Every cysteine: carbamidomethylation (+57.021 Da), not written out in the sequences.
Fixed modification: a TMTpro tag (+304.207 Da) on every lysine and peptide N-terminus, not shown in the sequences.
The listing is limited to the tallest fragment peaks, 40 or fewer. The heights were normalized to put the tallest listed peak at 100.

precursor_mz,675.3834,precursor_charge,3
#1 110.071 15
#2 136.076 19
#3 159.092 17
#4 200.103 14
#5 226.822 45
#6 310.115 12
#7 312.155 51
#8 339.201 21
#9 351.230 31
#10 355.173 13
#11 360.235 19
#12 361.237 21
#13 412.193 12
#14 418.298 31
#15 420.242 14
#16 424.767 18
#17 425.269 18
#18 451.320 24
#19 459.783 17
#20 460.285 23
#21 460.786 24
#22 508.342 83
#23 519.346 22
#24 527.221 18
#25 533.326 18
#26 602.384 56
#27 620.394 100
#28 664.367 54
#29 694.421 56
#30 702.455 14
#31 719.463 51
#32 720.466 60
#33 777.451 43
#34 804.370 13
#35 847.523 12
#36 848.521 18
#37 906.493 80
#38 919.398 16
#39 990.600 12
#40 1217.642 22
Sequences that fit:
* DIMIEPVDIWGK	0.99
Modifications: only the fixed ones | Formula: C81[13C]14H152N16[15N]4O25S | Precursor error: -1.3 ppm | Intensity explained: 40% | Bond coverage: 9 of 11 | Protein match: GTPase Der (engA, Q6MLR3) | Stretches of unproven order: P6-D8
Fragment matches:
m/z 508.34: y2
m/z 906.49: b5
m/z 694.42: y3
m/z 664.37: b3
m/z 312.16: internal PVD
m/z 777.45: b4
m/z 451.32: y1
m/z 1217.64: b8
m/z 339.20: y3-NH3²⁺
m/z 533.33: b2
m/z 159.09: immonium W
m/z 420.24: b1

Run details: Sample: Bdellovibrio bacteriovorus HD100. Experimental condition: strain: HD100 and K-12 MG1655; material: cell pellet; genotype: wild type; medium: Ca/HEPES buffer. Enzyme used for proteolysis: trypsin. Spectra from Orbitrap Fusion Lumos.